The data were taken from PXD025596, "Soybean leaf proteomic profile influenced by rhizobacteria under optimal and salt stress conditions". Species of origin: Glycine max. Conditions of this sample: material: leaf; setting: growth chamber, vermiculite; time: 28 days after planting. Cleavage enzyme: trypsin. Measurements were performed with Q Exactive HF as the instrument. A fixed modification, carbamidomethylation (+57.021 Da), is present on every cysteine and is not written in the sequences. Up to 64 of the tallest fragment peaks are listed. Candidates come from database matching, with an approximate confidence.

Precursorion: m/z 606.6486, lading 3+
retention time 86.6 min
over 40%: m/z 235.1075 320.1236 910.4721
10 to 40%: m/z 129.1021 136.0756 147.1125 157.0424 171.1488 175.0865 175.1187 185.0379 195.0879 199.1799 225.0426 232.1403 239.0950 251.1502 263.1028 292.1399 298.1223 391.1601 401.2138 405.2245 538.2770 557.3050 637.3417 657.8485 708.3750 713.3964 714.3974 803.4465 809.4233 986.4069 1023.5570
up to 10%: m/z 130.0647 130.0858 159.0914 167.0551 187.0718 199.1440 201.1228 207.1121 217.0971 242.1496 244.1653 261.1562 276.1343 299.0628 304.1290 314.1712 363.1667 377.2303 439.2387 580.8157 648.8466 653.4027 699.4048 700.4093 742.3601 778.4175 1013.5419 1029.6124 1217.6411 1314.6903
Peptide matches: {"DFGAIPGHLTTAVHPER": 0.99}
Elemental formula: C81H124N24O24
Bond coverage: 14 of 16
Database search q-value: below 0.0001
Precursor neutral mass: 1816.924 Da
Order not fixed by the main ion series: D1-F2, P15-E16
Annotation: 235.1075: a2, 320.1236: b3, 910.4721: y8, 292.1399: internal PGH, 391.1601: b4, 401.2138: y3, 657.8485: y12^2, 263.1028: b2, 175.1187: y1, 1023.5570: y9, 809.4233: y7, 714.3974: y13^2, 195.0879: internal GH, 538.2770: y4, 405.2245: internal IPGH, 637.3417: y5, 251.1502: internal HL, 708.3750: y6, 580.8157: y10^2, 1314.6903: y12, 778.4175: y15^2, 648.8466: y12-18^2, 1217.6411: y11, 242.1496: internal GAI, 276.1343: internal FGA, 363.1667: a4